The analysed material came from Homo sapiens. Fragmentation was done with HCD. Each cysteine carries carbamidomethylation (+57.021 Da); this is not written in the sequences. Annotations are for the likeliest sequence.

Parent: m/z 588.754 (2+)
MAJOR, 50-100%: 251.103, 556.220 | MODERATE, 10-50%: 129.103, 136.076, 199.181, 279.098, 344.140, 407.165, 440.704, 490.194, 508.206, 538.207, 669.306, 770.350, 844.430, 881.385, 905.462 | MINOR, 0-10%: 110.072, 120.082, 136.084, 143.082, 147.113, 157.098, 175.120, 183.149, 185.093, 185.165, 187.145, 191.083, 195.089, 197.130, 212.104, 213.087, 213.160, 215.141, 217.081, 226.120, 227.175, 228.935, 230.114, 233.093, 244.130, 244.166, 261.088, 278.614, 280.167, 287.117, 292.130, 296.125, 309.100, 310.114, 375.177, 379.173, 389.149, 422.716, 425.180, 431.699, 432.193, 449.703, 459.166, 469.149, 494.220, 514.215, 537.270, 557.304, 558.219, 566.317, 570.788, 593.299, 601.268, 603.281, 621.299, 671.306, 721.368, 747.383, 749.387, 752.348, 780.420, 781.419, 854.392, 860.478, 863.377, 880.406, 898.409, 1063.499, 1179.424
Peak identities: y_2 at 287.117 | y_3 at 344.140 | y_4 at 459.166 | y_5 at 556.220 | y_5++ at 278.614 | y_6 at 669.306 | y_7 at 770.350 | y_8 at 898.409 | y_8++ at 449.703 | b_2 at 279.098 | b_4 at 508.206 | y_5-H2O at 538.207 | y_7-H2O at 752.348 | y_8-H2O at 880.406 | y_8-NH3 at 881.385 | y_8-H2O++ at 440.704 | b_2-H2O at 261.088 | b_3-H2O at 389.149 | b_4-H2O at 490.194 | b_5-H2O at 603.281 | a_2 at 251.103 | internal PD-CO at 185.093 | internal TL-CO at 187.145 | internal GH at 195.089 | internal TL-H2O at 197.130 | internal QT-H2O at 212.104 | internal PD at 213.087 | internal TL at 215.141 | internal QT at 230.114 | internal YQ at 292.130 | internal DGH at 310.114 | H immonium at 110.072 | Y immonium at 136.076
Possible identities:
  DYQTLPDGHM: 99%
Matched intensity: 67% | Cleavages seen: 7 of 9 | Protein: Actin-binding LIM protein 1 (ABLIM1, O14639) | Species: Homo sapiens | Observed mass: 1175.493 Da | Order not shown by the fragments: D1-Y2, H9-M10